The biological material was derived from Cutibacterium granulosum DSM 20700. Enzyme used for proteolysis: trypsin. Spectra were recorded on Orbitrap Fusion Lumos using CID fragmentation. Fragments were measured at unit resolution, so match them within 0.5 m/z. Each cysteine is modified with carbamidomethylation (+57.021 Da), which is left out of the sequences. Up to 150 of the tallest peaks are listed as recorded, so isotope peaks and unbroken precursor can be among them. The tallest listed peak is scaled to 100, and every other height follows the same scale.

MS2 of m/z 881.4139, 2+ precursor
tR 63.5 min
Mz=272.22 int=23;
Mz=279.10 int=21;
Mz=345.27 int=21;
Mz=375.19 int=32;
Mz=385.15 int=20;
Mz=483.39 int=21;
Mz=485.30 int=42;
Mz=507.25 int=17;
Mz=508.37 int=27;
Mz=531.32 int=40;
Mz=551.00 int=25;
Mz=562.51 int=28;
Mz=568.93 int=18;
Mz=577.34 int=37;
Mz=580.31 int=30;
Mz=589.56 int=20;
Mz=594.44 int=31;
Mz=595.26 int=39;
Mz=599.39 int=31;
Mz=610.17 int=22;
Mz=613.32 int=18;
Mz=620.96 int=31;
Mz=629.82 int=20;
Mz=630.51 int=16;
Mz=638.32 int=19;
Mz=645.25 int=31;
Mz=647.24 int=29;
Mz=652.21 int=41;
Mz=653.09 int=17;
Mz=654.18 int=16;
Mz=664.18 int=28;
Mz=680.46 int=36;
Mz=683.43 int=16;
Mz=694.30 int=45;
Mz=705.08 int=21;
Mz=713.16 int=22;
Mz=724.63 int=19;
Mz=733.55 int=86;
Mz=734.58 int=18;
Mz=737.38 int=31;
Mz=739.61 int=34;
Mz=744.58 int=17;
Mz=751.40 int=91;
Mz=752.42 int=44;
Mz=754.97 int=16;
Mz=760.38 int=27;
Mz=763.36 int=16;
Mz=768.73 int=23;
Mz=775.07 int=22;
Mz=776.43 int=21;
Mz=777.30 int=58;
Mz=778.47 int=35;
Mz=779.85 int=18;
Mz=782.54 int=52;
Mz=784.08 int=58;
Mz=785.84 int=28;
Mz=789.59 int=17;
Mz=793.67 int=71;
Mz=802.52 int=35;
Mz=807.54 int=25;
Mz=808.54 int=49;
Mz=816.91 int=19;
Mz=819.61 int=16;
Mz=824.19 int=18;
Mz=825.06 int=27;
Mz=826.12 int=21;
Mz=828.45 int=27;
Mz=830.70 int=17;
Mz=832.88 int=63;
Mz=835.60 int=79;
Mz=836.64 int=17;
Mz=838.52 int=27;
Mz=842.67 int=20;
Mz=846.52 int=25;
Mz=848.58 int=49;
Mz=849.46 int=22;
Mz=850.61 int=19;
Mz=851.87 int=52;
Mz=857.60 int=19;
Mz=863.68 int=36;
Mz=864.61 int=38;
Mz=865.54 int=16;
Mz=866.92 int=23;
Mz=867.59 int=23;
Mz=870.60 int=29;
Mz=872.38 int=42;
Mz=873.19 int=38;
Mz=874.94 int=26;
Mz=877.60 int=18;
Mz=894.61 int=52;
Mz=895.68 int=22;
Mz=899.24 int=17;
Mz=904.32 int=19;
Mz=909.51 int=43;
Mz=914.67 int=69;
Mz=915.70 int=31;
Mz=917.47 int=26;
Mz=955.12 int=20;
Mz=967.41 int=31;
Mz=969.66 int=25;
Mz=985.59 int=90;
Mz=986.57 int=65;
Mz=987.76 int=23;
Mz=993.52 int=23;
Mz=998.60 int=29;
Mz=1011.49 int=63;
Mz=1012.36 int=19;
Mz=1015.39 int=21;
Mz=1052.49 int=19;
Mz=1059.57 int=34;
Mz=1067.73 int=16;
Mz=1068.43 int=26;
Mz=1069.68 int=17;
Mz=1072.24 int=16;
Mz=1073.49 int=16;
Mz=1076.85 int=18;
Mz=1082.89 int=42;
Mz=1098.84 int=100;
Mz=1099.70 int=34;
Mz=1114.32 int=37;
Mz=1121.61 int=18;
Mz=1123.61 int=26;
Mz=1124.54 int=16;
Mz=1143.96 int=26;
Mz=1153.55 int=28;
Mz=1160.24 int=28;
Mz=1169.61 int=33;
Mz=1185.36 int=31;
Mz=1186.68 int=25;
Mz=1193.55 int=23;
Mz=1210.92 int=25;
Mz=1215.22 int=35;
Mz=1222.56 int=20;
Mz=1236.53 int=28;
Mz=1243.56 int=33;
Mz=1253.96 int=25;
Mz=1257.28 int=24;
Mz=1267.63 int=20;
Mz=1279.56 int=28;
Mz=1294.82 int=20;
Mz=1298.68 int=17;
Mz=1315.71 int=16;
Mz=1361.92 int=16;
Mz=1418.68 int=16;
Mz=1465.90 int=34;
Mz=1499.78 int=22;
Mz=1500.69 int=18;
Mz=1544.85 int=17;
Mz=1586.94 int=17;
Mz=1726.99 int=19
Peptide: DM(ox)AMQAIAYGSVYVAR [possible, 45%]; DMAM(ox)QAIAYGSVYVAR [possible, 40%]
Ion assignments (best match):
345.27,y3
508.37,y4
647.24,b6-NH3
664.18,b6
694.30,y6
751.40,y7
752.42,y7 isotope
760.38,b7-NH3
777.30,b7
778.47,b7 isotope
824.19,y15 2+
848.58,b8
849.46,b8 isotope
872.38,precursor-H2O 2+
914.67,y8
915.70,y8 isotope
985.59,y9
986.57,y9 isotope
993.52,b9-H2O
1011.49,b9
1012.36,b9 isotope
1068.43,b10
1098.84,y10
1099.70,y10 isotope
1169.61,y11
1236.53,b12-H2O
1499.78,y14
1500.69,y14 isotope